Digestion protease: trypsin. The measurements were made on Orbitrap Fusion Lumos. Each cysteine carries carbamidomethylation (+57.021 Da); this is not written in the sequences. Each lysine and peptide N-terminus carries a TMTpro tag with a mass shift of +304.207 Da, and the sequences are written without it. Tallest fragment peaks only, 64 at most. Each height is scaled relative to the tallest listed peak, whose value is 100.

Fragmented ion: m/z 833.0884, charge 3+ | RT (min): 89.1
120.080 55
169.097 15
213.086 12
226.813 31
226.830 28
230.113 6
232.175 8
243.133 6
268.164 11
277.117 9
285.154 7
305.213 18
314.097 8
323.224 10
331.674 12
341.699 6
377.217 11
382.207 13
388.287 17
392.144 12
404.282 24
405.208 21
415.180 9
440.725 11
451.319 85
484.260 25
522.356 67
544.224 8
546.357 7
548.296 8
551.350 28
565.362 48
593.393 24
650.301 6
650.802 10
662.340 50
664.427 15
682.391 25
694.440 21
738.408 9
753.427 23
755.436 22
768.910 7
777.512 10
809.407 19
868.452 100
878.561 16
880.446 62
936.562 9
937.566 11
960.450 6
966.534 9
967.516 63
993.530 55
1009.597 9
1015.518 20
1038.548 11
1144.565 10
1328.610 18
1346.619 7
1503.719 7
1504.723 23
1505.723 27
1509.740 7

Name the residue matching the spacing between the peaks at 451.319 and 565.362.
The gap amounts to 114.043; the matching residue is asparagine (N) at residue mass 114.043.

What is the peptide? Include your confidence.
VFMADFEDSLAPDW[Trp->Kynurenin]NK
Est. probability: 0.90
Other contenders: nothing close

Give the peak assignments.
451.319 (y1 +K), 565.362 (y2 +N), 755.436 (y3 +W[Trp->Kynurenin]), 967.516 (y5 +PD), 484.260 (y5 2+), 1038.548 (y6 +A), 404.282 (b1 +V), 551.350 (b2 +F), 682.391 (b3 +M), 753.427 (b4 +A), 868.452 (b5 +D), 1015.518 (b6 +F), 1144.565 (b7 +E), 1346.619 (b9 +DS), 738.408 (y3-NH3), 1328.610 (b9-H2O), 169.097 (internal-AP), 213.086 (internal-PD), 277.117 (internal-FE), 392.144 (internal-DFE), 120.080 (imm. F), 305.213 (intact tag)

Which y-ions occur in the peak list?
y1, y2, y3, y5 and y6.